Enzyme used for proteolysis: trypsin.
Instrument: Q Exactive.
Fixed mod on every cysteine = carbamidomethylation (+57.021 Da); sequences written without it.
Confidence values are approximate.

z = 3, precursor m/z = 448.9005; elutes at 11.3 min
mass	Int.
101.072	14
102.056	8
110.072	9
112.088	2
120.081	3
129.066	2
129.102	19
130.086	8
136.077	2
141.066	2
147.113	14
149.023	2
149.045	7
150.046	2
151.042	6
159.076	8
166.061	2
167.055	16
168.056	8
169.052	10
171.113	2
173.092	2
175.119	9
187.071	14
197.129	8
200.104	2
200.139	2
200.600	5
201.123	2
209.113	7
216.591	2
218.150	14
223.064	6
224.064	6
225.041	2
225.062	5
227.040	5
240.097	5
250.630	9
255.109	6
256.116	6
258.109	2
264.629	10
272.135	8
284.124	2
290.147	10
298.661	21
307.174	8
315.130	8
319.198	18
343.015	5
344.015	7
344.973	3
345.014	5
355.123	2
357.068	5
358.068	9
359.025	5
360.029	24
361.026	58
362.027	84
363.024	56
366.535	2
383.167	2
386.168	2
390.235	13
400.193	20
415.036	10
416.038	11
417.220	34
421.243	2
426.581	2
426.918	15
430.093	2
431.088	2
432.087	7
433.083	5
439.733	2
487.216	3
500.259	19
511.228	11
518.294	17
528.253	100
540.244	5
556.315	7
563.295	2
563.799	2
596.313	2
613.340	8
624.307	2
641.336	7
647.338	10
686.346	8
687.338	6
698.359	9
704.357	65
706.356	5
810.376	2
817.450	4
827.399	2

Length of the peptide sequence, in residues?
A total of 12 residues.

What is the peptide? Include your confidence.
1) DRQQIGEQATAK, firm

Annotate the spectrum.
101.07 [immonium Q] | 102.06 [immonium E] | 112.09 [immonium R-NH3] | 129.10 [y1-H2O] | 130.09 [y1-NH3] | 147.11 [y1] | 200.14 [y2-H2O] | 200.60 [b3^2] | 201.12 [y2-NH3] | 218.15 [y2] | 255.11 [b2-NH3] | 256.12 [b4-NH3^2] | 264.63 [b4^2] | 272.14 [b2] | 315.13 [internal GEQ] | 319.20 [y3] | 383.17 [b3-NH3] | 386.17 [internal GEQA] | 390.24 [y4] | 400.19 [b3] | 500.26 [a4] | 511.23 [b4-NH3] | 518.29 [y5] | 528.25 [b4] | 613.34 [a5] | 624.31 [b5-NH3] | 641.34 [b5] | 647.34 [y6] | 686.35 [y7-H2O] | 698.36 [b6] | 704.36 [y7] | 810.38 [b7-NH3] | 817.45 [y8] | 827.40 [b7]